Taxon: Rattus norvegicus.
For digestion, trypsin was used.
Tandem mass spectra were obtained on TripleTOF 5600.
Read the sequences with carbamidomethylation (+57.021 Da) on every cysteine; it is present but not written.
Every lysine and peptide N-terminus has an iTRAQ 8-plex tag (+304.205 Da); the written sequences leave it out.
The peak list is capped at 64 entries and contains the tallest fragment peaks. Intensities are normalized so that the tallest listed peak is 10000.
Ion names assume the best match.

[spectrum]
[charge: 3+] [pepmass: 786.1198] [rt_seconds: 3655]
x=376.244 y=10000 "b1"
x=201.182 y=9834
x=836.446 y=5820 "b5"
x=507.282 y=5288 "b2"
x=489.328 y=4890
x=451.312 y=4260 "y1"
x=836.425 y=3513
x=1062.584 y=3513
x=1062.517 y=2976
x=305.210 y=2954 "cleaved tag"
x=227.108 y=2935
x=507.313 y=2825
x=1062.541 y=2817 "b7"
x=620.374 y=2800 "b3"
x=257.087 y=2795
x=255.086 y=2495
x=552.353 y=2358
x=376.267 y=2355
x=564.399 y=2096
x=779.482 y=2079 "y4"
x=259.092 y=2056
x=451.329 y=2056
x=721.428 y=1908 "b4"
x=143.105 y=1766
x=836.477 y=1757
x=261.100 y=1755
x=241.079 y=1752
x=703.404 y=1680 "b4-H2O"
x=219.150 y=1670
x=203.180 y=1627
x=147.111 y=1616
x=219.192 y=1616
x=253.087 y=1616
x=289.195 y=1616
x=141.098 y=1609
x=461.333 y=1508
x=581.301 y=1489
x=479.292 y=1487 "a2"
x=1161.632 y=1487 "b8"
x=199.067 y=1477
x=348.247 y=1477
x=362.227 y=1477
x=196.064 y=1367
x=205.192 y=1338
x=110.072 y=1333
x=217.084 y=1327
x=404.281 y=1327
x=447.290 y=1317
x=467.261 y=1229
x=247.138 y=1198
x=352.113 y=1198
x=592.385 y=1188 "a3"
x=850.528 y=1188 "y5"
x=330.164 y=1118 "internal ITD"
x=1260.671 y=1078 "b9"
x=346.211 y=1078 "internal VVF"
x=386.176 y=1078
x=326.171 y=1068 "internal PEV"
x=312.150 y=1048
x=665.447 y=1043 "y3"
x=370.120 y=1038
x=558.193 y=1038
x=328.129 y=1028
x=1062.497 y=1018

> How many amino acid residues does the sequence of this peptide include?
Residues: 16.

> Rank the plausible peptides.
AMITDPEVVFVANLTK
Confidence: confident
Other contenders: none

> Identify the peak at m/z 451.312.
m/z 451.312 is labelled y1, which refers to the last residue (K), charge 1+.

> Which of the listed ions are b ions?
b1, b2, b3, b4, b5, b7, b8 and b9.

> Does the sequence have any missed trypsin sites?
No missed sites.

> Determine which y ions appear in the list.
y1, y3, y4 and y5.